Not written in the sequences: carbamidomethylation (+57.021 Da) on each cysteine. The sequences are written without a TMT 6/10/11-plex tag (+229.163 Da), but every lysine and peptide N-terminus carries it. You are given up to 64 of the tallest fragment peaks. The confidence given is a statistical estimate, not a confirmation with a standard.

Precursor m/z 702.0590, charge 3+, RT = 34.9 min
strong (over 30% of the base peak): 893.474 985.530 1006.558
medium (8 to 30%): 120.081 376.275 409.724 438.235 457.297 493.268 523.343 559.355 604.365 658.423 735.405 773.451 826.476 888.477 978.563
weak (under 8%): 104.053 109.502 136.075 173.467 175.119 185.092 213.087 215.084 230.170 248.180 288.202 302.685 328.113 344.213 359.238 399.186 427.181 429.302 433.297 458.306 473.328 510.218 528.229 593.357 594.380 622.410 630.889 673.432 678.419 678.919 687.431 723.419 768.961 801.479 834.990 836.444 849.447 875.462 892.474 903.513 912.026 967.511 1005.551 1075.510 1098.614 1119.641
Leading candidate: NLFMTGLLPDDVTVALR
Match confidence: 99%
Modifications: only the fixed ones; Elemental formula: C92[13C]4H159N22[15N]O27S; Monoisotopic mass: 2103.1601 Da; Precursor error: -2.3 ppm; Share of listed intensity explained: 74%; Backbone bonds with an ion: 15 of 16; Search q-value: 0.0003; Order not shown by the fragments: T5-G6
Fragment ions: 104.053 -> M immonium | 120.081 -> F immonium | 175.119 -> y1 | 185.092 -> int PD-CO | 213.087 -> int PD | 230.170 -> whole tag | 288.202 -> y2 | 328.113 -> int PDD | 344.213 -> b1 | 359.238 -> y3 | 427.181 -> int PDDV | 429.302 -> a2 | 457.297 -> b2 | 458.306 -> y4 | 493.268 -> y9^2 | 528.229 -> int PDDVT | 559.355 -> y5 | 604.365 -> b3 | 658.423 -> y6 | 735.405 -> b4 | 773.451 -> y7 | 875.462 -> b6-H2O | 888.477 -> y8 | 893.474 -> b6 | 967.511 -> y9-H2O | 978.563 -> a7 | 985.530 -> y9 | 1006.558 -> b7 | 1098.614 -> y10 | 1119.641 -> b8

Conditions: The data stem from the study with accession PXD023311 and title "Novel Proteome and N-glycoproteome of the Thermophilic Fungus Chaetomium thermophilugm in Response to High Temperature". This sample is of Thermochaetoides thermophila origin. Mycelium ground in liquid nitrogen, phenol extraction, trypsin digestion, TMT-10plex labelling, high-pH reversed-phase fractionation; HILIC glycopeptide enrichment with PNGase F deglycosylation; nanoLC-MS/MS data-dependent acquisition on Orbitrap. Conditions of this sample: strain: CGMCC 3.17990; material: mycelium; medium: CCM medium; time: 3 days growth; temperature: 30, 50 and 55 °C mixed in one TMT set; fraction: 18. Digestion protease: trypsin. Instrument: Q Exactive Plus (fragmentation by HCD).